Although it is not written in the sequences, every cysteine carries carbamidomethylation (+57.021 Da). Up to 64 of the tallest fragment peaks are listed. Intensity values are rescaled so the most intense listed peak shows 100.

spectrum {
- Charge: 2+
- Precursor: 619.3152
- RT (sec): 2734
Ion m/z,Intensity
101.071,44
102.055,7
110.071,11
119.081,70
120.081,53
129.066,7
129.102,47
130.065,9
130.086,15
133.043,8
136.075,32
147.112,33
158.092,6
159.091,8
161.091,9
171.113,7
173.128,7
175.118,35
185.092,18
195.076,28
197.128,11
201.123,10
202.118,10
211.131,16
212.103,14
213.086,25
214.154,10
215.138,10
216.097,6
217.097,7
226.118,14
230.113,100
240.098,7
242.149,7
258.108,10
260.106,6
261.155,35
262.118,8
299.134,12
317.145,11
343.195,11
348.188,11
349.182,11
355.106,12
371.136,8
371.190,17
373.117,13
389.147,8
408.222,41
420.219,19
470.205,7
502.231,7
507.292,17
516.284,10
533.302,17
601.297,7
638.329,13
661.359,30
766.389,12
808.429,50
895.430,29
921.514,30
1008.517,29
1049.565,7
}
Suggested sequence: TQIEQMVFNK (0.99)
Elemental formula: C54H88N14O17S | Error: -1.1 ppm | Share of listed intensity explained: 48% | Bond coverage: 8 of 9 | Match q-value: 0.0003 | Protein match: Dual serine/threonine and tyrosine protein kinase (LOC116307807, A0A6P8J227) | Order not shown by the fragments: T1-Q2
Annotated peaks: y1 at 147.112, y2 at 261.155, y3 at 408.222, y4 at 507.292, y5 at 638.329, y6 at 766.389, y7 at 895.430, y8 at 1008.517, b2 at 230.113, b3 at 343.195, y1-H2O at 129.102, y1-NH3 at 130.086, b2-H2O at 212.103, b2-NH3 at 213.086, a2 at 202.118, int EQM-H2O at 371.136, int QIE at 371.190, int EQM at 389.147, int IEQM at 502.231, immonium Q at 101.071, immonium E at 102.055, immonium F at 120.081

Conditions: Derived from Actinia fragacea. The enzyme used for digestion was trypsin. For these measurements the instrument was Q Exactive HF.